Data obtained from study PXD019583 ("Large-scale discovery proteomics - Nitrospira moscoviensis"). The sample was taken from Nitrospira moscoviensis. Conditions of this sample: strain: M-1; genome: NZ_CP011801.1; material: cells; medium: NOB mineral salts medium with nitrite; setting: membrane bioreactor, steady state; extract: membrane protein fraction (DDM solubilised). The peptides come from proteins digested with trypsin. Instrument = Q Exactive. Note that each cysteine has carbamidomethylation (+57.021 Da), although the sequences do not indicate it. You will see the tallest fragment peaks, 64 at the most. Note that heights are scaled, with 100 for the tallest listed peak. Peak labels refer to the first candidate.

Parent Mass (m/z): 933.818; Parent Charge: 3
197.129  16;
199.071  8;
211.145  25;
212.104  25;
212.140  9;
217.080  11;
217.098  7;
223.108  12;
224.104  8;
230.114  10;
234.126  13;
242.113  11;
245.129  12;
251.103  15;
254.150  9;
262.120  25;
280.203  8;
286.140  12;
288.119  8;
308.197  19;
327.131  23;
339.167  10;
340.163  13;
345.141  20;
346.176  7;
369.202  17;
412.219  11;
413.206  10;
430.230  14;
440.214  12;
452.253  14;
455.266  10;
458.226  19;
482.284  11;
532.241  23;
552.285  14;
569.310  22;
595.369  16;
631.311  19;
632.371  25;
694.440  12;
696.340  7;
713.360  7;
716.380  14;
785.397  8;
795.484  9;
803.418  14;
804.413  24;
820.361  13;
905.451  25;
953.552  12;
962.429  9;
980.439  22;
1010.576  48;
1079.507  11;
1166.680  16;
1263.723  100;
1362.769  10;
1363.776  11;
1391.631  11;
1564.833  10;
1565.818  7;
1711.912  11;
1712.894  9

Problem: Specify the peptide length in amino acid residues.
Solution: It contains 28 residues.

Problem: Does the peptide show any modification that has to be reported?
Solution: No, none to report.

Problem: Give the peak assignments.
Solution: y3 369.202, y4 482.284, y5 595.369, y6 694.440, y7 795.484, y9 953.552, y10 1010.576, y12 1166.680, y13 1263.723, y13^2 632.371, y14 1362.769, y16 1564.833, y17 1711.912, b3 230.114, b4 345.141, b5 458.226, b3-H2O 212.104, b4-H2O 327.131, b5-H2O 440.214, b8-H2O 785.397, a5 430.230, int(VP) 197.129, int(LP) 211.145, int(PF) 245.129, int(VPG) 254.150, int(GEV) 286.140, int(ATD) 288.119, int(PFT) 346.176, int(PFTGE) 532.241, int(PFTGEV) 631.311, y14 13C 1363.776

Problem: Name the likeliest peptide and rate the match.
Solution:
- GATDLPFTGEVFSDVPGVGGTTVIIGHR, 99%

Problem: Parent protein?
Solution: Putative Surface antigen D15 (NITMOv2_0725, A0A0K2G862), residues 189 to 216.